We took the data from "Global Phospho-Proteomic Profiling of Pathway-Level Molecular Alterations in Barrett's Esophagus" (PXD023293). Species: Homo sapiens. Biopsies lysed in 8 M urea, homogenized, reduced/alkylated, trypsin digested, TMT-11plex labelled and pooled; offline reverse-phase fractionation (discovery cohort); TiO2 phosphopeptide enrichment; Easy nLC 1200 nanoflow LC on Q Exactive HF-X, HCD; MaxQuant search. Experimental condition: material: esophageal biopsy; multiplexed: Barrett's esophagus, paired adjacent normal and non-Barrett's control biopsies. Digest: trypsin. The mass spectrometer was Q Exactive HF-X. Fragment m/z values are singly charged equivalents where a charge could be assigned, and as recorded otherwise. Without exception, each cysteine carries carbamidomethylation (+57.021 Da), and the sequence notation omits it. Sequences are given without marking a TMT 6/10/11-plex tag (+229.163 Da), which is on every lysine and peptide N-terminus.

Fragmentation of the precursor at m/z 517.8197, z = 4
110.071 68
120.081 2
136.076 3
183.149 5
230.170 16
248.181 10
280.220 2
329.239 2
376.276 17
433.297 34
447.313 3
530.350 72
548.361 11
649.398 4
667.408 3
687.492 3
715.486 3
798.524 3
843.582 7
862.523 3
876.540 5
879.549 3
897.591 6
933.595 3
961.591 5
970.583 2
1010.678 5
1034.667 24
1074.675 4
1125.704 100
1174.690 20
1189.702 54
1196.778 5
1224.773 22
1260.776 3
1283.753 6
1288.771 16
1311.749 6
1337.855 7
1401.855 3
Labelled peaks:
  376.28 y(1) +K
  433.30 y(2) +G
  530.35 y(3) +P
  667.41 y(4) +H
  715.49 b(2) +KQ
  862.52 b(3) +M[Oxidation]
  961.59 b(4) +V
  1074.68 b(5) +I
  1189.70 b(6) +D
  1288.77 b(7) +V
  1401.86 b(8) +L
  649.40 y(4)-H2O
  798.52 b(3)-CH4SO
  897.59 b(4)-CH4SO
  1010.68 b(5)-CH4SO
  1125.70 b(6)-CH4SO
  1224.77 b(7)-CH4SO
  1337.86 b(8)-CH4SO
  687.49 a(2)
  933.60 a(4)
  1260.78 a(7)
  110.07 imm H
  230.17 cleaved tag
Peptide: KQM[Oxidation]VIDVLHPGK 0.99
Modifications: oxidation on M3
Monoisotopic mass: 2067.2483 Da
Mass error: +0.7 ppm
Explained intensity: 80%
Protein: Small ribosomal subunit protein eS24 (RPS24, P62847)
Protein's organism: Homo sapiens
Observed mass: 2067.250 Da